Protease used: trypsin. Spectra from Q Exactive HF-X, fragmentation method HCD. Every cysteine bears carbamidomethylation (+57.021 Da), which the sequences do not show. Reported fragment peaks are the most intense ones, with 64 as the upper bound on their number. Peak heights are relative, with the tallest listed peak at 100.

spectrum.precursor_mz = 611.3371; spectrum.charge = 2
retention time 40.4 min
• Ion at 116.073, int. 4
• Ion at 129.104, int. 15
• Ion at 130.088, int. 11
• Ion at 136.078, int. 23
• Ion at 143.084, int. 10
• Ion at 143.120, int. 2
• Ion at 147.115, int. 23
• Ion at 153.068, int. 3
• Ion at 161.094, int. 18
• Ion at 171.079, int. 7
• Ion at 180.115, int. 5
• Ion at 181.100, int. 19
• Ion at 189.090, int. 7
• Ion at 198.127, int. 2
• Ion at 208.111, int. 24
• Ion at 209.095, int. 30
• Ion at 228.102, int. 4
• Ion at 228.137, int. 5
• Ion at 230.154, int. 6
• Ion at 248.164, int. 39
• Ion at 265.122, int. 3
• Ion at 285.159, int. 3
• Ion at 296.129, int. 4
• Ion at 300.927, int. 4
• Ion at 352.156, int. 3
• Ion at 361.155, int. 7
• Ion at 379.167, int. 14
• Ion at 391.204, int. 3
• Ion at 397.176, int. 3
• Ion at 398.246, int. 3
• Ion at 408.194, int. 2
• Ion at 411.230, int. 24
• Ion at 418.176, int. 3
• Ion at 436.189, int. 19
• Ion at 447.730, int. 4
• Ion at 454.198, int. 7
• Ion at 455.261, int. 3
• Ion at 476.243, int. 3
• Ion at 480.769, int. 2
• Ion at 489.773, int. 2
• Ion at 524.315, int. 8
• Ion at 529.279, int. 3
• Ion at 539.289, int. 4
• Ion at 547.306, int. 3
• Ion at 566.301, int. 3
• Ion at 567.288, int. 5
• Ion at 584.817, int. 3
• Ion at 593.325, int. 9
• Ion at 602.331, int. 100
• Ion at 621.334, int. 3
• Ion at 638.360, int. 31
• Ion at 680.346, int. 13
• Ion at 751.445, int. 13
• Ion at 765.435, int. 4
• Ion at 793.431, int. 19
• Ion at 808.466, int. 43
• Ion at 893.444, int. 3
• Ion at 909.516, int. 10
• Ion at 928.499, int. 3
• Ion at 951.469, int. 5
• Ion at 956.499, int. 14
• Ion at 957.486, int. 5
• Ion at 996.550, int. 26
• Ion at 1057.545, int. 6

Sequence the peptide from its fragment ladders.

The 2+ precursor at m/z 611.3371 corresponds to a neutral mass of 1220.660 Da.

The y series goes from the C-terminus, and its starting value is water plus a proton (19.018):
y1 147.115: +128.097 = K
y2 248.164: +101.049 = T
y3 411.230: +163.066 = Y
y4 524.315: +113.085 = L/I
y5 638.360: +114.045 = N
y6 751.445: +113.085 = L/I
y7 808.466: +57.021 = G
y8 909.516: +101.050 = T
y9 996.550: +87.034 = S
The whole peptide (MH+) lies 225.12 above the last y ion, matching a gap that may be P + Q (this step gives no order)

Combined: {225.12}STGLNLYTK. These steps give only the mass of each gap. Leu and Ile weigh the same, so both are written L.

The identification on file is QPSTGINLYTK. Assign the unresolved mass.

225.12 = QP (calculated 225.111)
Its calculated mass is 1220.640 Da, and the precursor gives 1220.660.

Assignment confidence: 99%
Marked peaks: y(1) +K at 147.12, y(2) +T at 248.16, y(3) +Y at 411.23, y(4) +L at 524.32, y(5) +N at 638.36, y(6) +I at 751.45, y(7) +G at 808.47, y(8) +T at 909.52, y(8)++ at 455.26, y(9) +S at 996.55, y(10)++ +P at 547.31, y(1)-H2O at 129.10, y(1)-NH3 at 130.09, y(2)-H2O at 230.15, y(5)-NH3 at 621.33, y(9)-H2O++ at 489.77, b(2)-H2O at 208.11, b(2)-NH3 at 209.10, b(3)-NH3 at 296.13, b(4)-NH3 at 397.18, b(5)-NH3 at 454.20, b(6)-H2O at 566.30, b(6)-NH3 at 567.29, b(7)-H2O at 680.35, b(8)-H2O at 793.43, b(9)-H2O at 956.50, b(9)-NH3 at 957.49, b(10)-H2O at 1057.55, a(2) at 198.13, a(3) at 285.16, parent-H2O++ at 602.33, internal ST-CO at 161.09, internal ST-H2O at 171.08, internal ST at 189.09, internal IN at 228.14, internal YT at 265.12, internal NLY at 391.20, internal GINL at 398.25, Y immonium at 136.08